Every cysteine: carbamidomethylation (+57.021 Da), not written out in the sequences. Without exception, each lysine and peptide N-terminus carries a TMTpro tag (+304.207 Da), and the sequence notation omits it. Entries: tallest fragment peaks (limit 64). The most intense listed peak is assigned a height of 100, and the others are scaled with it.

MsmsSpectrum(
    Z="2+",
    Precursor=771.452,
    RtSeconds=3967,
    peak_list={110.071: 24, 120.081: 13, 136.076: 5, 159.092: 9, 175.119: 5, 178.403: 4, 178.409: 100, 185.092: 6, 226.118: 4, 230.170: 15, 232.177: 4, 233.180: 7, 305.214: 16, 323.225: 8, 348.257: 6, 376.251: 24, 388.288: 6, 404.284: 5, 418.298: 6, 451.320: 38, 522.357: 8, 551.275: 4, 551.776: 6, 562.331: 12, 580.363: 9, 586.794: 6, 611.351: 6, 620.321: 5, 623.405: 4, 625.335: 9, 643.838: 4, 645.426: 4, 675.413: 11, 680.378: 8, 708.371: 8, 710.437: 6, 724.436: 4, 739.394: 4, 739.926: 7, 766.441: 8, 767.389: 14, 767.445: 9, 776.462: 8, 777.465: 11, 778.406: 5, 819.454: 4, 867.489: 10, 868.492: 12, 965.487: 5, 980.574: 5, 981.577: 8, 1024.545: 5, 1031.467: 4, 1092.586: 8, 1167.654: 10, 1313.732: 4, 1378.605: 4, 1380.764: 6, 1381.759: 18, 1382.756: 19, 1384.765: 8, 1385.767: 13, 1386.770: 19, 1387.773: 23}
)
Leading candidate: AWLTWEK (prob. 99%)
PTMs: only the fixed ones; Chemical formula: C62[13C]14H114N12[15N]4O17; Intensity explained: 23%; Source protein: Retinoblastoma-associated protein (RB1, P06400); Location: 74-80; Observed mass: 1540.889 Da
Fragment annotation:
m/z 451.320: y1
m/z 580.363: y2
m/z 766.441: y3
m/z 867.489: y4
m/z 980.574: y5
m/z 376.251: b1
m/z 562.331: b2
m/z 675.413: b3
m/z 776.462: b4
m/z 348.257: a1
m/z 159.092: imm W
m/z 305.214: intact tag

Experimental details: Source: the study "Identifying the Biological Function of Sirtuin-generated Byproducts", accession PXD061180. Sample: Homo sapiens. The study asks whether O-acetyl-ADP-ribose, a byproduct of sirtuin deacetylation, and related metabolites bind proteins. HCT116 cell lysates were treated with water or each metabolite, heated over a temperature gradient, and the soluble proteome was quantified in one TMTpro multiplex using a proteome integral solubility (PISA) assay. The runs are basic reversed-phase fractions of that single multiplex. Sample details: strain: HCT116; material: cell lysate; extract: soluble fraction after 48-58 °C heat gradient; multiplexed treatments: water control, O-acetyl-ADP-ribose, ADP-ribose, nicotinamide, NAD, AMP (1 mM each). Digestion was done with trypsin. Measured on Orbitrap Fusion Lumos (HCD).